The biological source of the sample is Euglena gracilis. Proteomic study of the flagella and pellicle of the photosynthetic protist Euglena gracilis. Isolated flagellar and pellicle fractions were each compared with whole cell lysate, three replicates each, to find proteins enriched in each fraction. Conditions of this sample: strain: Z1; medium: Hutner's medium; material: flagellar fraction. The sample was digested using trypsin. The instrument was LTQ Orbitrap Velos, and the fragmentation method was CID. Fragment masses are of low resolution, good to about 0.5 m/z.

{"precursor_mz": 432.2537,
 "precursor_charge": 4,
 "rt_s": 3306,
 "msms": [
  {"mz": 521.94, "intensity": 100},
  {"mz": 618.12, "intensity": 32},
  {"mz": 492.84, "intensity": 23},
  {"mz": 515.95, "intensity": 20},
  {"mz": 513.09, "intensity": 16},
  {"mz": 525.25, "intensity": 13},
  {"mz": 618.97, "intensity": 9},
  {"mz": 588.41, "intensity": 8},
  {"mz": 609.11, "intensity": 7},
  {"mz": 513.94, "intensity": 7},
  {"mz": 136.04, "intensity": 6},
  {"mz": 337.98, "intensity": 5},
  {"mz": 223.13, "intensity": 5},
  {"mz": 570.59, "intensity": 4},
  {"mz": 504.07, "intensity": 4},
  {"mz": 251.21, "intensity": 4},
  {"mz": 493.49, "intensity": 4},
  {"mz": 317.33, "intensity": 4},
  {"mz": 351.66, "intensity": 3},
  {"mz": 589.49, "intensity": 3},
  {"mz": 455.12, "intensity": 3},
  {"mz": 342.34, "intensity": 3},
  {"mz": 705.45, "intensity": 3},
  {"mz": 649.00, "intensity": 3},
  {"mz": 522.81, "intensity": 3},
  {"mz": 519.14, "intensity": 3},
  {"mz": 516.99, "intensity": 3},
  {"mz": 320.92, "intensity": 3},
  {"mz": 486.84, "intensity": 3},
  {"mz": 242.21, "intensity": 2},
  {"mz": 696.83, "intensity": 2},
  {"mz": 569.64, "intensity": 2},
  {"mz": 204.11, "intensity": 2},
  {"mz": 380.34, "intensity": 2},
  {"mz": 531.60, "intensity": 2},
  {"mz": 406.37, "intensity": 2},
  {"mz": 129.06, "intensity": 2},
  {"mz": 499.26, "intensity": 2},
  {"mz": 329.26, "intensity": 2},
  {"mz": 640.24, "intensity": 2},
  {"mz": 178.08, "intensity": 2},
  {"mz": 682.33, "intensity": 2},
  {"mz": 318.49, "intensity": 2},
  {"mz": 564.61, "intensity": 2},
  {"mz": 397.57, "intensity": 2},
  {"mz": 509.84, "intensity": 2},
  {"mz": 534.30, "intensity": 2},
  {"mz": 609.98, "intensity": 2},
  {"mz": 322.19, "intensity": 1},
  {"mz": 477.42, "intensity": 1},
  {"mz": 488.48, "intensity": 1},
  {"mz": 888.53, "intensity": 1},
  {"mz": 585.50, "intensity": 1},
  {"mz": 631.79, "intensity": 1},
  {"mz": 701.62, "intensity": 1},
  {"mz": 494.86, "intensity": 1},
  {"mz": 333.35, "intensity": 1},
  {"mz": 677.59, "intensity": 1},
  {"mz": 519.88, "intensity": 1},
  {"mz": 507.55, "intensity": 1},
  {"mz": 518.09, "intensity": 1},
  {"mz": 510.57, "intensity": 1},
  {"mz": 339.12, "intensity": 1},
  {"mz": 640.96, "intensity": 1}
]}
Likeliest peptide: YSLKPIADHLGTLLGK - very high, 99%
Mods: none | Theoretical neutral mass: 1724.9825 Da | Precursor mass error: +1.8 ppm | Bond coverage: 9 of 15 | From protein: Phosphoglycerate kinase (PGKS, Q66PT2) | Position in protein: 78-93 | Measured neutral mass: 1724.986 Da | Order taken from the database: L3-K4, A7-L10, G11-T12, G15-K16
Fragment ions:
y15^3: 521.94
y12^2: 618.12
y14^3: 492.84
y15-18^3: 515.95
y10^2: 513.09
y6: 588.41
a2: 223.13
b2: 251.21
y3: 317.33
b13^2: 705.45
b12^2: 649.00
y11^2: 569.64
y2: 204.11